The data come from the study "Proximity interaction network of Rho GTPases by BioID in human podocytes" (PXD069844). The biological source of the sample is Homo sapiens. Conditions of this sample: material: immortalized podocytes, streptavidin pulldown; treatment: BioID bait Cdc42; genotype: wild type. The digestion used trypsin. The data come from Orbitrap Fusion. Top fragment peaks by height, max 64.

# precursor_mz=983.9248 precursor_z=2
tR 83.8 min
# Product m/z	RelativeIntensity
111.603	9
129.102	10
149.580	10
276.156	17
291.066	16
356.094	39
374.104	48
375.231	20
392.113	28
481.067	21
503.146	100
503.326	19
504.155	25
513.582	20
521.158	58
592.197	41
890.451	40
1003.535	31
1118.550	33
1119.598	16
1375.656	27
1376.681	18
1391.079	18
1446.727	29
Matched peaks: 276.156 y2 | 375.231 y3 | 503.326 y4 | 890.451 y7 | 1003.535 y8 | 1118.550 y9 | 1375.656 y11 | 291.066 b2 | 392.113 b3 | 521.158 b4 | 592.197 b5 | 129.102 y1-H2O | 374.104 b3-H2O | 503.146 b4-H2O
Leading candidate: (+27.99)-C(+58.01)TTEAEQDIEEEKVEK, probable, 90%
Molecular formula: C79H127N19O37S
Calculated monoisotopic mass: 1965.8361 Da
Precursor error: -0.5 ppm
Intensity explained: 70%
Cleavages seen: 10 of 15
Protein match: RELT-like protein 1 (RELL1, Q8IUW5)
Residues: 88-103
Taxon: Homo sapiens
Observed mass: 1965.835 Da